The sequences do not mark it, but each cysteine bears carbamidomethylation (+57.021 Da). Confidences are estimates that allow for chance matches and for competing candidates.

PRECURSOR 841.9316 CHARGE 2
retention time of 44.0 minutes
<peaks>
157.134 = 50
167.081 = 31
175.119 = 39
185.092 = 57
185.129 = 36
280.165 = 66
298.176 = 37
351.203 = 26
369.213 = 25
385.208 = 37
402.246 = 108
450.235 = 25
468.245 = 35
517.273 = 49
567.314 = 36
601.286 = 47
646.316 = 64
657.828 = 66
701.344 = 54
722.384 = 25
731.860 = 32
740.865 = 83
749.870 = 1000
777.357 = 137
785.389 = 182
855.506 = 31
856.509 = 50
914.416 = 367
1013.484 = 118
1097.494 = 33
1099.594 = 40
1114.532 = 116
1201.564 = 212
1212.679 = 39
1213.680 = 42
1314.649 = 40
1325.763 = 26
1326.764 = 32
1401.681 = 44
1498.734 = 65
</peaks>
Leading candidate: IAPSLSTVHMEDINR
Confidence: 99%
Formula: C71H119N21O24S
Calculated monoisotopic mass: 1681.8458 Da
Bond coverage: 13 of 14
From protein: Dihydroxy-acid dehydratase (ilvD, A0AA86AK53)
Position in protein: 305-319
Measured neutral mass: 1681.849 Da
Explained peaks: 175.119 = y1, 402.246 = y3, 517.273 = y4, 646.316 = y5, 777.357 = y6, 914.416 = y7, 1013.484 = y8, 1114.532 = y9, 1201.564 = y10, 601.286 = y10^2, 1314.649 = y11, 657.828 = y11^2, 1401.681 = y12, 701.344 = y12^2, 1498.734 = y13, 749.870 = y13^2, 785.389 = y14^2, 185.129 = b2, 369.213 = b4, 740.865 = y13-H2O^2, 351.203 = b4-H2O, 157.134 = a2, 167.081 = internal PS-H2O, 185.092 = internal PS, 280.165 = internal PSL-H2O, 298.176 = internal PSL, 385.208 = internal PSLS

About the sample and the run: Species in the dataset: Sulfurospirillum multivorans and Sulfurospirillum cavolei NBRC 109482. Sample details: material: cells; extract: crude extract, short SDS gel cleanup. The proteins were cleaved with trypsin. Instrument = Orbitrap Fusion; fragmentation = HCD.